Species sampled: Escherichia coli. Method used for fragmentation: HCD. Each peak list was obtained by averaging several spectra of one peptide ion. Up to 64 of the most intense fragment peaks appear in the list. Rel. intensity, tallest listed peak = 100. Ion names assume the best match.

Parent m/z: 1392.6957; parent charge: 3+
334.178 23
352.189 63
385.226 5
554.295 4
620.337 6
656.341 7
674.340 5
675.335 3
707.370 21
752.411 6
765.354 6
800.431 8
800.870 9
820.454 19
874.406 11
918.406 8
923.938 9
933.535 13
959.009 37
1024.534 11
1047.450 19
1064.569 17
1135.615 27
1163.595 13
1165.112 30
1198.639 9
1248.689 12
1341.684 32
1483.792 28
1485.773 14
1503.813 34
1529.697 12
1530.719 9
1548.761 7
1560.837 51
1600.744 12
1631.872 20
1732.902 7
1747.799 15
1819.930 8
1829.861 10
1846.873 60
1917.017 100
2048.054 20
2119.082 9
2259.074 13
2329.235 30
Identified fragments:
620.34 y6
656.34 b6-H2O
674.34 b6
675.34 b6 isotope
707.37 y7
752.41 y15^2
820.45 y8
918.41 b8
933.54 y9
959.01 y20^2
1024.53 y21^2
1047.45 b9
1064.57 y10
1135.62 y11
1165.11 y24^2
1248.69 y12
1503.81 y15
1560.84 y16
1631.87 y17
1732.90 y18
1819.93 y19
1829.86 b17-H2O
1917.02 y20
2048.05 y21
2119.08 y22
2329.24 y24
Leading candidate: SKSEELEDEPSAN[Deamidated]IAFVPLAMPSTAGPGTIAMIISSASTVR
Certainty: 99%
Close rivals: none
Modified residues: deamidation on N13
Formula: C180H295N45O64S2
Protein: UPF0056 inner membrane protein MarC (marC, P0AEY1)
Residues: 106-146
Protein's organism: Escherichia coli
Residues the ladder does not order: S1-L6, E7-D8, P10-V17, P18-L19, P27-T29, S36-R41